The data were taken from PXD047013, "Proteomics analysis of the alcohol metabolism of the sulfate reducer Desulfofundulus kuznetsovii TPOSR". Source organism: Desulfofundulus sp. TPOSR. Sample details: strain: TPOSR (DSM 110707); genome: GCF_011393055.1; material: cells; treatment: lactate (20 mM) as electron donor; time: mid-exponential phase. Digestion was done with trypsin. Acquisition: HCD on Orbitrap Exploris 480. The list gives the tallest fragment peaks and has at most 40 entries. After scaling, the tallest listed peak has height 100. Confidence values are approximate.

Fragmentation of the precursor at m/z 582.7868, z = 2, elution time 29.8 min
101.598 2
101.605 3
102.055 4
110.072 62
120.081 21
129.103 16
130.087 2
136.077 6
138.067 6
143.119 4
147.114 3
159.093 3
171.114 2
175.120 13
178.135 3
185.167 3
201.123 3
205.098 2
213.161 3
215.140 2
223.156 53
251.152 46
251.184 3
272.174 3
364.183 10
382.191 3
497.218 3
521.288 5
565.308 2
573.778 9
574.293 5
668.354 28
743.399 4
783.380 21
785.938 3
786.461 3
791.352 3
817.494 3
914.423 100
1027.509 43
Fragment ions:
m/z 175.120: y1 +R
m/z 521.288: y4 +FAQ
m/z 668.354: y5 +F
m/z 783.380: y6 +D
m/z 914.423: y7 +M
m/z 1027.509: y8 +L
m/z 251.152: b2 +HL
m/z 382.191: b3 +M
m/z 497.218: b4 +D
m/z 791.352: b6 +FF
m/z 364.183: b3-H2O
m/z 223.156: a2
m/z 573.778: p-H2O++
m/z 110.072: imm. H
m/z 120.081: imm. F
Match: HLMDFFAQR [near certain, 99%]
Calculated mass: 1163.5546 Da; Error: +3.8 ppm; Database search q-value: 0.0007; Protein: Glycine--tRNA ligase beta subunit (glyS, A0A1M6A5V4); Residues: 529-537; Residues the ladder does not order: A7-Q8